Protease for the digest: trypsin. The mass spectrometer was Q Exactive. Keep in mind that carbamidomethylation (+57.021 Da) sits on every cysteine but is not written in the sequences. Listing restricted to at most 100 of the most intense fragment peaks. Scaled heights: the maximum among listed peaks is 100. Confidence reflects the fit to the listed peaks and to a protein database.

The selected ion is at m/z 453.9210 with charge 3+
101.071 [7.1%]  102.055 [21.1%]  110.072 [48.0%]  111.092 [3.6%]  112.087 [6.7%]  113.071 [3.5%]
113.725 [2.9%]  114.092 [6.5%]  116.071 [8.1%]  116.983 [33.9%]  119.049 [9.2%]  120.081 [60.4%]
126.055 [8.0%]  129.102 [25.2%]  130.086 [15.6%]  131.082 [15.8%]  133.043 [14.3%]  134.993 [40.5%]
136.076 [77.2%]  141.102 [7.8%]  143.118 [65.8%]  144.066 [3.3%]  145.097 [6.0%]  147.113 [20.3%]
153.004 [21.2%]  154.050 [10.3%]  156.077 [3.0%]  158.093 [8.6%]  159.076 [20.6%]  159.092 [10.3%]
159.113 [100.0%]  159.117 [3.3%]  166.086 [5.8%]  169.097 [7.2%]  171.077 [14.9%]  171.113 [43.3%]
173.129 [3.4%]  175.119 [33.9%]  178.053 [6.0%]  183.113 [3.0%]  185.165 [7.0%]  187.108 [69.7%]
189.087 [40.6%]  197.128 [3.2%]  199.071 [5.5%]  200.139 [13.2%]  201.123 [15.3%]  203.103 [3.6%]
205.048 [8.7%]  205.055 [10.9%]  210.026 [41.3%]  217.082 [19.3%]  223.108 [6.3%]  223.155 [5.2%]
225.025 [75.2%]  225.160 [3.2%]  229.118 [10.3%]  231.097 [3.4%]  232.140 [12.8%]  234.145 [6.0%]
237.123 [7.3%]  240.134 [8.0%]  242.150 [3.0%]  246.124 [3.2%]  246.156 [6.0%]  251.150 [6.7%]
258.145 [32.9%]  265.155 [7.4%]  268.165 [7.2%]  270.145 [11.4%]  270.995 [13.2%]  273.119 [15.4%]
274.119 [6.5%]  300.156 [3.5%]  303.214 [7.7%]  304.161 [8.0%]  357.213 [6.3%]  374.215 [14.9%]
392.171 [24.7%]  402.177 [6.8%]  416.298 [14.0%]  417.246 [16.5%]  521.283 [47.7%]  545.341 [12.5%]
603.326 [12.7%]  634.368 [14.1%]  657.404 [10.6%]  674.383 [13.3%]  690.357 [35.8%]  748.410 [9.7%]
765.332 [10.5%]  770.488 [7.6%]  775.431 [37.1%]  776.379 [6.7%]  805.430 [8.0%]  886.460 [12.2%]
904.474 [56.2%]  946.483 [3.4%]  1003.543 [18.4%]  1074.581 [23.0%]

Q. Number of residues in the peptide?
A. It has 12 residues.

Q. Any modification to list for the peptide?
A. No, nothing to report.

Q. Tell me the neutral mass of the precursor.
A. 1358.741 Da, which is the difference m/z − 1.00728 multiplied by 3.

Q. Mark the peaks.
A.
  102.055 immonium E
  112.087 immonium R-NH3
  129.102 y1-H2O
  130.086 y1-NH3
  147.113 y1
  159.113 a2
  169.097 b2-H2O
  187.108 b2
  200.139 y3-NH3^2
  240.134 internal-SVA-H2O
  258.145 internal-SVA
  268.165 b3-H2O
  300.156 internal-AVE
  303.214 y2
  357.213 b4
  416.298 y3
  545.341 y4
  674.383 y5
  775.431 y6
  886.460 y7-H2O
  904.474 y7
  1003.543 y8
  1074.581 y9

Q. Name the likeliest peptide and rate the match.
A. VSVAVETEEIRK (prob. 99%)

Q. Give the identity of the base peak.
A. m/z 159.113 is assigned as a2, that is, the first 2 residues (VS), charge 1+, minus CO.

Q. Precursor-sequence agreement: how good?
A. m/z (calc) = 453.9208; error = +0.5 ppm.

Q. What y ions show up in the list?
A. y1, y2, y3, y4, y5, y6, y7, y8 and y9.